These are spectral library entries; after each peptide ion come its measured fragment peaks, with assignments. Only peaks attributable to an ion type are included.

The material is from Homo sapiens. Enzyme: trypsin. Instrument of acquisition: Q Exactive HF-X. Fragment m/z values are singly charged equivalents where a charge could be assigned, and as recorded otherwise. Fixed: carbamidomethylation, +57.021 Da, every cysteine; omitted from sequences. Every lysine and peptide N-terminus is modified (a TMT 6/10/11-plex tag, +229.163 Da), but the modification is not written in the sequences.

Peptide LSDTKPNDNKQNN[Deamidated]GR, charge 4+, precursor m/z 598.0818
m/z: 2389.305 | relInt: 1.000 | id: parent;
m/z: 2158.169 | relInt: 0.249 | id: b13;
m/z: 2047.055 | relInt: 0.038 | id: y14;
m/z: 2043.137 | relInt: 0.092 | id: b12;
m/z: 1929.100 | relInt: 0.056 | id: b11;
m/z: 1845.000 | relInt: 0.140 | id: y12;
m/z: 1386.694 | relInt: 0.048 | id: y10;
m/z: 1329.741 | relInt: 0.115 | id: b8;
m/z: 1060.570 | relInt: 0.153 | id: y7;
m/z: 1003.620 | relInt: 0.092 | id: b5;
m/z: 545.312 | relInt: 0.190 | id: b3;
m/z: 232.140 | relInt: 0.418 | id: y2;
m/z: 230.170 | relInt: 0.165 | id: whole tag;
m/z: 175.119 | relInt: 0.099 | id: y1
Estimated confidence: 95%